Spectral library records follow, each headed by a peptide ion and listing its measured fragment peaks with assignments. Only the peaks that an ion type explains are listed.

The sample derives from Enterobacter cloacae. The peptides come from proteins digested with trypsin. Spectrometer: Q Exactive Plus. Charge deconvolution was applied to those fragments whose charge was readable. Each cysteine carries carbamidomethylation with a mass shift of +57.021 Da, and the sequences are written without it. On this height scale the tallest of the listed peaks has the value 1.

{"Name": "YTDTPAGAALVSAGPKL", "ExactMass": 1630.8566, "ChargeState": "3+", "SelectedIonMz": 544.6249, "productMz": [136.076, 237.123, 357.251, 414.274, 481.197, 485.311, 572.343, 671.411, 706.311, 759.334, 777.344, 784.496, 830.376, 848.376, 855.537], "I": [0.71, 0.10, 0.20, 0.32, 0.12, 0.32, 1.00, 1.00, 0.13, 0.10, 0.28, 0.44, 0.18, 0.36, 0.18], "ion": ["Y immonium", "a2", "y3", "y4", "b4", "y5", "y6", "y7", "b7", "b8-H2O", "b8", "y8", "b9-H2O", "b9", "y9"]}
Certainty: 99%

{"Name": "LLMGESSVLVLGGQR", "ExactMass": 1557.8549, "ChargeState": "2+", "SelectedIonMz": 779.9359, "productMz": [143.118, 171.113, 175.120, 187.072, 189.070, 199.181, 217.137, 227.176, 245.132, 318.113, 358.214, 360.198, 417.221, 431.198, 513.284, 530.307, 629.376, 742.460, 841.528, 928.562, 1015.594, 1144.641, 1183.650, 1201.656, 1332.696], "I": [0.04, 0.05, 0.18, 0.05, 0.07, 0.57, 0.04, 0.55, 0.05, 0.12, 0.05, 0.06, 0.42, 0.08, 0.05, 0.45, 0.40, 0.74, 0.26, 0.44, 0.76, 0.24, 0.04, 1.00, 0.78], "ion": ["internal-LG-CO", "internal-LG", "y1", "internal-GE", "internal-MG", "a2", "internal-LM-CO", "b2", "internal-LM", "internal-MGE", "b3", "y3", "y4", "internal-LMGE", "y5-NH3", "y5", "y6", "y7", "y8", "y9", "y10", "y11", "y12-H2O", "y12", "y13"]}
Certainty: 99%

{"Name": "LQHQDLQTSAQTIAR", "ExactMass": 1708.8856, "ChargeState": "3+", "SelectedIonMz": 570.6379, "productMz": [158.093, 175.120, 242.151, 246.157, 359.242, 379.211, 460.289, 588.351, 622.297, 659.385, 735.377, 746.421, 847.475, 1447.728], "I": [0.16, 1.00, 0.15, 0.20, 0.17, 0.21, 0.45, 0.81, 0.93, 0.71, 0.46, 0.37, 0.93, 0.47], "ion": ["y1-NH3", "y1", "b2", "y2", "y3", "b3", "y4", "y5", "b5", "y6", "b6", "y7", "y8", "b13-NH3"]}
Certainty: 99%